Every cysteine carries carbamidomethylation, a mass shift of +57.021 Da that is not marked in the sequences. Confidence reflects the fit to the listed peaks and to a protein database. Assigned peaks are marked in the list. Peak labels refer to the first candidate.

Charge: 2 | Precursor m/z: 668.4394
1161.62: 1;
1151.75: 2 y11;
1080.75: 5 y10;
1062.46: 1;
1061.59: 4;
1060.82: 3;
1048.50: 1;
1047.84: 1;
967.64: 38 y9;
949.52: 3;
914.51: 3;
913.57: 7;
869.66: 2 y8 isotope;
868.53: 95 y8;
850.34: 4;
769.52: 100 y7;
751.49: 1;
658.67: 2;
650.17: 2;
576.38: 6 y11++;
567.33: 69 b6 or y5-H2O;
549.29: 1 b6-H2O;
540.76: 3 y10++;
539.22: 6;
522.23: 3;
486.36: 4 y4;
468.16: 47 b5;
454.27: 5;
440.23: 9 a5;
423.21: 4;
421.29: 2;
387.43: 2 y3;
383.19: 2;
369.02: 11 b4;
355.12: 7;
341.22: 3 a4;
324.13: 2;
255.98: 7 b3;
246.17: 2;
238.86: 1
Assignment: ALALVVPSVVVLR
Est. probability: 99%
Mods: none | Chemical formula: C63H114N16O15 | Mass error: -0.5 ppm | Bond coverage: 7 of 12 | Residues whose order the peaks leave open: A1-L2, P7-V9, V11-R13

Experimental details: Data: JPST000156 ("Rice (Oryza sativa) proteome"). The origin of the sample is Oryza sativa. Proteolysis was carried out with trypsin. Instrument = LTQ Orbitrap. Fragment masses are of low resolution, good to about 0.5 m/z.